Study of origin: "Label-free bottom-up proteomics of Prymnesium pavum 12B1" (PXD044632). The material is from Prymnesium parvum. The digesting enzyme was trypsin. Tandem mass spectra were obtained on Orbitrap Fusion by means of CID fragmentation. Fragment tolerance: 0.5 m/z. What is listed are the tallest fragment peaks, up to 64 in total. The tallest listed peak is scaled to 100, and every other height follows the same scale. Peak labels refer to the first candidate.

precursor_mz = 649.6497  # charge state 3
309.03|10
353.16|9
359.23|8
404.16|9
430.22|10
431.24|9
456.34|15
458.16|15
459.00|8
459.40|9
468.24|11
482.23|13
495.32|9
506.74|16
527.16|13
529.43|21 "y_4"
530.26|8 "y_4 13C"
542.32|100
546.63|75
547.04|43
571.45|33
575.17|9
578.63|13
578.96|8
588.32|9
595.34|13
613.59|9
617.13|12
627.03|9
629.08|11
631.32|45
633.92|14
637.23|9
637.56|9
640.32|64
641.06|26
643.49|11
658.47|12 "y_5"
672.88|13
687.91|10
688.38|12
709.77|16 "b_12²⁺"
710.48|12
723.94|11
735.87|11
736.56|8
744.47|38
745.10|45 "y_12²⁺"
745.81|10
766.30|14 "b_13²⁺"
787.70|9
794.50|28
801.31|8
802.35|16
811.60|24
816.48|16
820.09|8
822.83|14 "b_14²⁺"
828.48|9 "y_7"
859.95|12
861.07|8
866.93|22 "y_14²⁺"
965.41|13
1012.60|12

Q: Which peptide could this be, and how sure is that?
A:
* DVDEPREDYGLELLQR (99%)

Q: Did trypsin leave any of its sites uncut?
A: 1, after R6.

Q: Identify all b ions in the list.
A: b12, b13 and b14.

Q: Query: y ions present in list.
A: y4, y5, y7, y12 and y14.